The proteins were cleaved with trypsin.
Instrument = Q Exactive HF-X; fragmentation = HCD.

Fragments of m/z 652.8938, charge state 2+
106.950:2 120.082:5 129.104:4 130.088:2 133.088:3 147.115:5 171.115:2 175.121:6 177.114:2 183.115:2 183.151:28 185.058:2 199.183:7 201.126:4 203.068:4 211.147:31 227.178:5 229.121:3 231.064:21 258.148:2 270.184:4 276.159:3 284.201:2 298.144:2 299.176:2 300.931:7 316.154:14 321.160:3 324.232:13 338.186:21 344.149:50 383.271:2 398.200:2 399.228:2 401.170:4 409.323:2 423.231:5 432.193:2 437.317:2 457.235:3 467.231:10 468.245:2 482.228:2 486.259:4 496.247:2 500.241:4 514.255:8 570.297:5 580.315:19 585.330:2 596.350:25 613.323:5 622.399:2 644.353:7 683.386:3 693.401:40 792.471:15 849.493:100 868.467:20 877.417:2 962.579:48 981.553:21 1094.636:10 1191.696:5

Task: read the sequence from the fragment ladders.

A precursor at m/z 652.8938 with charge 2+ means a neutral mass of 1303.773 Da.

The y-ion series, read from the C-terminus, with a start of 19.018 (water plus a proton):
y1 147.115: +128.097 = K
y2 276.159: +129.044 = E
y3 423.231: +147.072 = F
y4 570.297: +147.066 = F
y5 683.386: +113.089 = L/I
y7 868.467: +185.081 = a gap that fits A + N, or G + Q (order open)
y8 981.553: +113.086 = L/I
y9 1094.636: +113.083 = L/I
y10 1191.696: +97.060 = P
Last y ion to MH+: 113.08 = L/I

b series, reading in from the N-terminus, initial value a proton (1.007):
b2 211.147: +210.140 = a gap that fits L/I + P (order open)
b3 324.232: +113.085 = L/I
b4 437.317: +113.085 = L/I
b6 622.399: +185.082 = a gap that fits A + N, or G + Q (order open)

What the steps support is LPLL[gap 185.082]LFFEK; they leave the rest open. Mass does not tell L from I, so L stands for either.

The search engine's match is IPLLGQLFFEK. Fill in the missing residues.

- GQ: calculated 185.080, observed 185.082
Calculated mass 1303.754 Da; observed 1303.773 Da.

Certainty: 99%
Marked peaks: 147.115 y1 | 276.159 y2 | 423.231 y3 | 570.297 y4 | 683.386 y5 | 868.467 y7 | 981.553 y8 | 1094.636 y9 | 1191.696 y10 | 596.350 y10++ | 211.147 b2 | 324.232 b3 | 437.317 b4 | 622.399 b6 | 129.104 y1-H2O | 130.088 y1-NH3 | 258.148 y2-H2O | 183.151 a2 | 409.323 a4 | 284.201 int. LLG | 299.176 int. LGQ | 120.082 imm(F)
Looks chimeric with: DDILGVILEYR, 2+, precursor 653.36. Ions: 175.121 y1 | 231.064 b2 | 338.186 y2 | 344.149 b3 | 457.235 b4 | 467.231 y3 | 514.255 b5 | 580.315 y4 | 613.323 b6 | 693.401 y5 | 792.471 y6 | 849.493 y7 | 962.579 y8